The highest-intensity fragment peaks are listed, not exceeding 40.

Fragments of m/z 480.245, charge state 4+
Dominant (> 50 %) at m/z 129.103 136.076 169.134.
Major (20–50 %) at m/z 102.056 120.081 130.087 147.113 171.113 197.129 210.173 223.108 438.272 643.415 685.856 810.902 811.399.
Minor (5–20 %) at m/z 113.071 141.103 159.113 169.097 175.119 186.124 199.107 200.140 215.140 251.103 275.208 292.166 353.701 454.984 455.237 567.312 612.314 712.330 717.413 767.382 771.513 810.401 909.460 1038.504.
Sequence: TPVSYFK[Carbamidomethyl]EVNEEYKK
Confidence in the match: strong
Backbone bonds with an ion: 13 of 14; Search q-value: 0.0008; Protein: Aminotransferase (aspB, Q18BK6); Location: 282-296; Organism: Clostridioides difficile; Observed mass: 1916.951 Da; Order taken from the database: N10-E11
Fragment matches: immonium E (102.056); immonium F (120.081); y1-H2O (129.103); y1-NH3 (130.087); immonium Y (136.076); y1 (147.113); PV-CO internal (169.134); a2 (171.113); PV internal (197.129); b2 (199.107); SY-CO internal (223.108); SY internal (251.103); y2 (275.208); YK internal (292.166); y3 (438.272); y14^4 (454.984); y7^2 (455.237); y4 (567.312); y9^2 (612.314); y10^2 (685.856); y11^2 (767.382); y6 (810.401); y12^2 (810.902); y12^2 13C (811.399); y7 (909.460); y8 (1038.504)

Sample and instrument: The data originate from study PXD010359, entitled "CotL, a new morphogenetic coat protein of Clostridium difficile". Taxon: Clostridioides difficile 630. Sample details: strain: 630; material: spores; extract: total spore proteins, urea 8 M. Peptides were produced with trypsin as the protease. Acquisition details: instrument Q Exactive HF, fragmentation HCD.